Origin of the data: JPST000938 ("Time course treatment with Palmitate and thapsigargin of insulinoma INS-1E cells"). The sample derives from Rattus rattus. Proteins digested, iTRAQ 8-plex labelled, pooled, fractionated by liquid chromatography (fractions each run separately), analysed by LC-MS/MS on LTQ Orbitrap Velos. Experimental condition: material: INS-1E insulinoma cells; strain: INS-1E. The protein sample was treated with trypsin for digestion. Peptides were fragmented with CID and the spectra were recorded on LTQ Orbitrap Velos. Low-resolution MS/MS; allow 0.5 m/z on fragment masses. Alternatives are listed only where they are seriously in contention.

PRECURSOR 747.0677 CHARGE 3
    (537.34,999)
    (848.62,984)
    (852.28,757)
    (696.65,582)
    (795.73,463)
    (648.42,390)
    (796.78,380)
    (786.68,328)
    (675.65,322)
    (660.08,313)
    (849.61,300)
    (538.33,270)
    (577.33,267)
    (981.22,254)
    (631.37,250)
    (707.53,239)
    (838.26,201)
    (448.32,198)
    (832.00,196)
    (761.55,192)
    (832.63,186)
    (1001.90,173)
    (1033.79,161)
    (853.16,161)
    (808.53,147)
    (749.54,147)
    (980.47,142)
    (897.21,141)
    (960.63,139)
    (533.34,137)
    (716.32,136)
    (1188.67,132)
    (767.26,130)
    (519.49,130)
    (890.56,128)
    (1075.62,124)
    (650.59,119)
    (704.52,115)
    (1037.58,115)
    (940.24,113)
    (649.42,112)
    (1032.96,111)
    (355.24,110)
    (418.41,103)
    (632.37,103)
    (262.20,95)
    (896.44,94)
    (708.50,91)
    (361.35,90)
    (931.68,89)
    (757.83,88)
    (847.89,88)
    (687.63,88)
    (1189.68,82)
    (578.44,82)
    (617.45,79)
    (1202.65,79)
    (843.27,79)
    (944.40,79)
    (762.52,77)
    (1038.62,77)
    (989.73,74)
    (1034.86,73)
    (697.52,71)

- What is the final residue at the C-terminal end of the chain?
  R, that is, arginine.

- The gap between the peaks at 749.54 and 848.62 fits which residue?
  The gap equals 99.08 and corresponds to valine (V), which has a residue mass of 99.07.

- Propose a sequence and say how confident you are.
  (+304.21)-LTTEVPEQFEIAESVSR
Estimated probability: 0.90

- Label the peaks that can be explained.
  262.20: y2; 361.35: y3; 448.32: y4; 577.33: y5; 648.42: y6; 761.55: y7; 890.56: y8; 1037.58: y9; 696.65: y12²⁺; 418.41: b1; 749.54: b4; 848.62: b5; 1202.65: b8; 675.65: b9²⁺; 832.00: b12²⁺; 896.44: b13²⁺; 940.24: b14²⁺; 989.73: b15²⁺; 631.37: y6-NH3; 519.49: y9²⁺ or b2; 578.44: y5 isotope; 632.37: y6-NH3 isotope; 649.42: y6 isotope; 762.52: y7 isotope; 849.61: b5 isotope; 1038.62: y9 isotope